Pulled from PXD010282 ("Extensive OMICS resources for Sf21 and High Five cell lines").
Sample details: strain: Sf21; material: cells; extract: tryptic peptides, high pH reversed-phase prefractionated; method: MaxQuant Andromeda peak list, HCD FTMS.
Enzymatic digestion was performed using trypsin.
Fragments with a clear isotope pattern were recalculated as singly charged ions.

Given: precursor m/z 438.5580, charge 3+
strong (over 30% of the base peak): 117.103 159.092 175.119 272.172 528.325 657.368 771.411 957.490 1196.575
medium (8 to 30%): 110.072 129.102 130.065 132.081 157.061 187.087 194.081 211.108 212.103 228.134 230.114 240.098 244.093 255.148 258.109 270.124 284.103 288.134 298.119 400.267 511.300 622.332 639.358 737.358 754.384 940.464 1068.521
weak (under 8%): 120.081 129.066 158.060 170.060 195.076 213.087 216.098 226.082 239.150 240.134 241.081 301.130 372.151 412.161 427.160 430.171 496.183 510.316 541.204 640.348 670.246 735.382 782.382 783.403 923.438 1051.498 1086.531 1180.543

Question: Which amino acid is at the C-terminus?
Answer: R (arginine).

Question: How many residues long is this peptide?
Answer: The peptide is 10 residues long.

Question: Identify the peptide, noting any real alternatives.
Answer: {"VQEWNEQKPR": "99%"}

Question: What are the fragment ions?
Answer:
159.092	W immonium
175.119	y1
211.108	b2-NH3
216.098	int. NE-CO
226.082	int. NE-H2O
228.134	b2
230.114	int. QE-CO
240.098	int. QE-H2O
244.093	int. NE
255.148	y2-NH3
258.109	int. QE
272.172	y2
301.130	int. WN
372.151	int. NEQ
400.267	y3
412.161	int. EWN-H2O
430.171	int. EWN
510.316	y4-H2O
511.300	y4-NH3
528.325	y4
639.358	y5-H2O
657.368	y5
754.384	y6-NH3
771.411	y6
940.464	y7-NH3
957.490	y7
1068.521	y8-H2O
1086.531	y8
1196.575	y9-H2O

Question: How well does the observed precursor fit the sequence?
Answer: The m/z calculates to 438.5581, so the error is -0.2 ppm.